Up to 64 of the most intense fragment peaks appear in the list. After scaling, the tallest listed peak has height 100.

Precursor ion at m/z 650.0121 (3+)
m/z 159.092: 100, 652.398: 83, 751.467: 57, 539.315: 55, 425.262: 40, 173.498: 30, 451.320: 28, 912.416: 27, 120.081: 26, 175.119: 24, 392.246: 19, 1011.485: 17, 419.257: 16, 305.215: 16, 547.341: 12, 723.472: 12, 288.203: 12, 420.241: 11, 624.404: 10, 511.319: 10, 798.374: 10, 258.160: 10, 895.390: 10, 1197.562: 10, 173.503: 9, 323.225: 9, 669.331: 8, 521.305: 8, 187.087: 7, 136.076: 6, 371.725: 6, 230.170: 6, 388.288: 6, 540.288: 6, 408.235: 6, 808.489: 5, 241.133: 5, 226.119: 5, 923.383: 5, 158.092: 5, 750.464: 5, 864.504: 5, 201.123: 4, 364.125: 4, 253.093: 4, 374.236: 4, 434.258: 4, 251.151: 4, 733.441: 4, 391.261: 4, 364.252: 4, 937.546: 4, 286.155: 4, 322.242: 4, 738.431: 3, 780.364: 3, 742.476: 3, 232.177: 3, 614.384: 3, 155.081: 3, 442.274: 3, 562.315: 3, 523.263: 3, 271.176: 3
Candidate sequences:
  (tmtpro)-SFLVWVNEEDHLR (confidence 99%)
Modifications: a TMTpro tag on the N-terminus
Elemental formula: C83[13C]7H135N21[15N]2O25
Calculated mass: 1947.0175 Da
Precursor error: -1.6 ppm
Backbone bonds with an ion: 12 of 12
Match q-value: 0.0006
Protein: Creatine kinase M-type (Ckm, P00564)
Location: 224-236
Taxon: Rattus norvegicus
Residues the ladder does not order: none
Assigned peaks:
m/z 159.092: 100 = imm. W, 652.398: 83 = b_3, 751.467: 57 = b_4, 539.315: 55 = b_2, 425.262: 40 = y_3, 173.498: 30 = n/a, 451.320: 28 = n/a, 912.416: 27 = y_7, 120.081: 26 = imm. F, 175.119: 24 = y_1, 392.246: 19 = b_1, 1011.485: 17 = y_8, 419.257: 16 = n/a, 305.215: 16 = intact tag, 547.341: 12 = n/a, 723.472: 12 = a_4, 288.203: 12 = y_2, 420.241: 11 = n/a, 624.404: 10 = a_3, 511.319: 10 = a_2, 798.374: 10 = y_6, 258.160: 10 = VW-CO internal, 895.390: 10 = y_7-NH3, 1197.562: 10 = y_9, 173.503: 9 = n/a, 323.225: 9 = n/a, 669.331: 8 = y_5, 521.305: 8 = b_2-H2O, 187.087: 7 = n/a, 136.076: 6 = n/a, 371.725: 6 = n/a, 230.170: 6 = n/a, 388.288: 6 = n/a, 540.288: 6 = y_4, 408.235: 6 = y_3-NH3, 808.489: 5 = n/a, 241.133: 5 = n/a, 226.119: 5 = n/a, 923.383: 5 = n/a, 158.092: 5 = y_1-NH3, 750.464: 5 = n/a, 864.504: 5 = n/a, 201.123: 4 = n/a, 364.125: 4 = n/a, 253.093: 4 = DH internal, 374.236: 4 = n/a, 434.258: 4 = n/a, 251.151: 4 = HL internal, 733.441: 4 = n/a, 391.261: 4 = n/a, 364.252: 4 = a_1, 937.546: 4 = b_5, 286.155: 4 = VW internal, 322.242: 4 = n/a, 738.431: 3 = n/a, 780.364: 3 = y_6-H2O, 742.476: 3 = n/a, 232.177: 3 = n/a, 614.384: 3 = n/a, 155.081: 3 = n/a, 442.274: 3 = n/a, 562.315: 3 = n/a, 523.263: 3 = y_4-NH3, 271.176: 3 = y_2-NH3

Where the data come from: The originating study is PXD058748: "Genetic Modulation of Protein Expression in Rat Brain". The sample comes from Rattus norvegicus. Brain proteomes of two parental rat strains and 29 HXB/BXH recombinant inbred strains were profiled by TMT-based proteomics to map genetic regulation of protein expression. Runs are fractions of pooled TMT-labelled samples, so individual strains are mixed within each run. Experimental condition: material: whole brain. Protease: trypsin. Acquisition: HCD on Orbitrap Fusion.